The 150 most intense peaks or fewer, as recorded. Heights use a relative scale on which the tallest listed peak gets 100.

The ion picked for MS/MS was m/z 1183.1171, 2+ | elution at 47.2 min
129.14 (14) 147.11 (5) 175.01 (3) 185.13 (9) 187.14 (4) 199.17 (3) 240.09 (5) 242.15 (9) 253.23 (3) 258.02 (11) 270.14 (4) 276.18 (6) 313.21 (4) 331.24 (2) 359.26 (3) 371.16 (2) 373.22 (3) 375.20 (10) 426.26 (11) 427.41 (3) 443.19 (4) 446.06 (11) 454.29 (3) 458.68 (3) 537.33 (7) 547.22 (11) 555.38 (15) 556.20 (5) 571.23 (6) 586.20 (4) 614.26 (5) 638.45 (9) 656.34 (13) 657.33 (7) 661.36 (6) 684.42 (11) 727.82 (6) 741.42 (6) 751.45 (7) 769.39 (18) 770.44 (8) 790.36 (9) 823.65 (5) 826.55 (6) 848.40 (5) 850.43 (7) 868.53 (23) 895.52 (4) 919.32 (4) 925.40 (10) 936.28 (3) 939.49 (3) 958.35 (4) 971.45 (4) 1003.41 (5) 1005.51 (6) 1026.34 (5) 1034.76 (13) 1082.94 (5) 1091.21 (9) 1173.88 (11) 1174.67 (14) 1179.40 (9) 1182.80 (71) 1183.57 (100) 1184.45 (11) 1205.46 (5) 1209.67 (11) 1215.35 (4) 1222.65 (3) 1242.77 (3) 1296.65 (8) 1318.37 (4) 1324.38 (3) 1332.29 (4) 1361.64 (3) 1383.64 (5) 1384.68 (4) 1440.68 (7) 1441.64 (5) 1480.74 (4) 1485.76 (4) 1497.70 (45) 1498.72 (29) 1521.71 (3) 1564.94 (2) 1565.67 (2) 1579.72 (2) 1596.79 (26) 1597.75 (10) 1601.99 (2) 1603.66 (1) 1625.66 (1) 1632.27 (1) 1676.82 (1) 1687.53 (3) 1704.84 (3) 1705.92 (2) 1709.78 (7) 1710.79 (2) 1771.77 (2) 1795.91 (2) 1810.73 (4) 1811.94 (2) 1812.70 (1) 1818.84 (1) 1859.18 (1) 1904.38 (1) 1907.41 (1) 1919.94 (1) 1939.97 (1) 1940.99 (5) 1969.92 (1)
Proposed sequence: IALKETLVGGSSGFSQENTAVEK [secure]
Modified residues: none | Calculated mass: 2364.2173 Da | Backbone bonds with an ion: 19 of 22 | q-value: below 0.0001 | Order not shown by the fragments: I1-A2, G13-F14, S15-Q16
Ions assigned: 129.14 -> y1-H2O, 147.11 -> y1, 185.13 -> b2, 258.02 -> y2-H2O, 270.14 -> a3, 276.18 -> y2, 375.20 -> y3, 426.26 -> b4, 427.41 -> b4 isotope, 446.06 -> y4, 537.33 -> b5-H2O, 547.22 -> y5, 555.38 -> b5, 556.20 -> b5 isotope, 638.45 -> b6-H2O, 656.34 -> b6, 657.33 -> b6 isotope, 661.36 -> y6, 741.42 -> a7, 751.45 -> b7-H2O, 769.39 -> b7, 770.44 -> b7 isotope, 790.36 -> y7, 850.43 -> b8-H2O, 868.53 -> b8, 925.40 -> b9, 1005.51 -> y9, 1034.76 -> y20^2+, 1091.21 -> y21^2+, 1173.88 -> precursor-H2O^2+, 1209.67 -> y11, 1296.65 -> y12, 1383.64 -> y13, 1384.68 -> y13 isotope, 1440.68 -> y14, 1441.64 -> y14 isotope, 1497.70 -> y15, 1498.72 -> y15 isotope, 1579.72 -> y16-NH3, 1596.79 -> y16, 1597.75 -> y16 isotope, 1676.82 -> a17, 1704.84 -> b17, 1705.92 -> b17 isotope, 1709.78 -> y17, 1710.79 -> y17 isotope, 1810.73 -> y18, 1818.84 -> b18, 1919.94 -> b19, 1939.97 -> y19

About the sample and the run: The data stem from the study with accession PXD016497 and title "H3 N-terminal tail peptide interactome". The sample material stems from Xenopus laevis. Digestion was done with trypsin. Recorded with HCD fragmentation (instrument: Orbitrap Fusion). Low-resolution MS/MS; allow 0.5 m/z on fragment masses.